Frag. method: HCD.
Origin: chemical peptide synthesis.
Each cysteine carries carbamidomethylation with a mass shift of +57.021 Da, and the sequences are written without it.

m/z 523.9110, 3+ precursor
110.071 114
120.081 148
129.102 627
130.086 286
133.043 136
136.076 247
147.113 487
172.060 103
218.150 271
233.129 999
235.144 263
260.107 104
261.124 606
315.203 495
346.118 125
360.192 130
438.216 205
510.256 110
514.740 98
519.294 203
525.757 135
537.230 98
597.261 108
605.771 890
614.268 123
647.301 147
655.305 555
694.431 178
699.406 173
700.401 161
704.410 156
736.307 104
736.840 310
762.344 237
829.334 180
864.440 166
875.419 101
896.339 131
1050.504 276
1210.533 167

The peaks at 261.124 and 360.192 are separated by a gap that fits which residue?
The residue mass of valine (V) is 99.068, which matches the gap of 99.068.

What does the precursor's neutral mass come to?
That works out to 1568.711 Da: (m/z − 1.00728) × 3.

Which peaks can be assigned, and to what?
147.11 → y1+
218.15 → y2+
315.20 → y3+
519.29 → y5+
704.41 → y7+
864.44 → y8+
1050.50 → y10+
525.76 → y10++
1210.53 → y11+
605.77 → y11++
655.31 → y12++
736.84 → y13++
261.12 → b2+
360.19 → b3+
129.10 → y1-H2O+
130.09 → y1-NH3+
597.26 → y11-NH3++
233.13 → a2+
260.11 → internal VC
120.08 → Imm-F
133.04 → Imm-C(cam)
136.08 → Imm-Y

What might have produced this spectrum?
PYVCGECGKGFPAK, probability 99%